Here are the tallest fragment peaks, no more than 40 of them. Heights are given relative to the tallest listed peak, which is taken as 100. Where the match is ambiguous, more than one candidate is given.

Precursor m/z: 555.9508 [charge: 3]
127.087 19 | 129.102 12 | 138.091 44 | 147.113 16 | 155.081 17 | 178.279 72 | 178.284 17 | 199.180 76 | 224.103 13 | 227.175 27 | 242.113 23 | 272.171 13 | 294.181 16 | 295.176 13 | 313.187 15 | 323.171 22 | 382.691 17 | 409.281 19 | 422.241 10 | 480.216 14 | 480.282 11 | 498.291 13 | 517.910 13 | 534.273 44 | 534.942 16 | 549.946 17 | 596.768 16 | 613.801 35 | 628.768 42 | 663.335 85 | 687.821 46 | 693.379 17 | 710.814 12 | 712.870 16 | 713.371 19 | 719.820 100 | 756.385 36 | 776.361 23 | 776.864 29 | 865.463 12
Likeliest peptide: GPSVVDVM[+15.9949]TAGAHGVPR, good
Modifications: oxidation on M8 | Calculated monoisotopic mass: 1664.8304 Da | Bonds covered: 7 of 16 | Source protein: Aryl-phospho-beta-D-glucosidase BglA (bglA, P42973) | Residues: 29-45 | Species: Bacillus subtilis
Assignments:
127.087 19 "a2" | 129.102 12 "?" | 138.091 44 "?" | 147.113 16 "?" | 155.081 17 "b2" | 178.279 72 "?" | 178.284 17 "?" | 199.180 76 "?" | 224.103 13 "b3-H2O" | 227.175 27 "?" | 242.113 23 "b3" | 272.171 13 "y2" | 294.181 16 "?" | 295.176 13 "?" | 313.187 15 "?" | 323.171 22 "b4-H2O" | 382.691 17 "?" | 409.281 19 "?" | 422.241 10 "b5-H2O" | 480.216 14 "?" | 480.282 11 "?" | 498.291 13 "?" | 517.910 13 "?" | 534.273 44 "?" | 534.942 16 "?" | 549.946 17 "parent-H2O+++" | 596.768 16 "?" | 613.801 35 "y12++" | 628.768 42 "?" | 663.335 85 "y13++" | 687.821 46 "?" | 693.379 17 "y7" | 710.814 12 "?" | 712.870 16 "y14++" | 713.371 19 "y14++ isotope" | 719.820 100 "?" | 756.385 36 "y15++" | 776.361 23 "?" | 776.864 29 "?" | 865.463 12 "y9"

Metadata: Sample source (organism): Bacillus subtilis subsp. subtilis str. 168. Recorded for this sample: strain: 168; material: cells, soluble proteome; treatment: in-cell crosslinking with DSSO; extract: crosslinked peptides enriched by cation exchange and size exclusion chromatography. Digestion was done with trypsin. Instrument = Orbitrap Fusion Lumos.